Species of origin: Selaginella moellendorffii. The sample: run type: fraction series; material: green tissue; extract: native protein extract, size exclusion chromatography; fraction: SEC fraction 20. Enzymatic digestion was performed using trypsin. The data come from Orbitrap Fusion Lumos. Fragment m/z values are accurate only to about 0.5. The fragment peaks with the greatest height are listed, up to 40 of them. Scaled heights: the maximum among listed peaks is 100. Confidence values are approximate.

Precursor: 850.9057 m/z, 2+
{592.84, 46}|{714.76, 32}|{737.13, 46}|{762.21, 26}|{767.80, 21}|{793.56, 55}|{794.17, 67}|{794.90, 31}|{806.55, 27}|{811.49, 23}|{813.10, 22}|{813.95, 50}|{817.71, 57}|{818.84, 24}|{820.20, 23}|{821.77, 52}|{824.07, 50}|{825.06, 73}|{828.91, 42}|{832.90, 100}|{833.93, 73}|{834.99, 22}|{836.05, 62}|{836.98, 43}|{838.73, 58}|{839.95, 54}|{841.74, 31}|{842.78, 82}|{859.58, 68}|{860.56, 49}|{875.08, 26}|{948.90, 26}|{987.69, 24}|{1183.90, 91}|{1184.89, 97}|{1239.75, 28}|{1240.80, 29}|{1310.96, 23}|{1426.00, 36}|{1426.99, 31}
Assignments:
- y(8), 859.58
- y(9), 987.69
- y(11), 1183.90
- y(14)++, 737.13
- b(7), 714.76
- b(13), 1310.96
- b(14), 1426.00
- b(14) 13C, 1426.99
Peptide call: DLSSDPVKPAANDDEK - very high, 99%
Molecular formula: C70H113N19O30; Theoretical neutral mass: 1699.7901 Da; Precursor error: +4.0 ppm; Explained intensity: 19%; Protein: RanBD1 domain-containing protein (SELMODRAFT_165360, D8QU73); Residues: 186-201; Taxon: Selaginella moellendorffii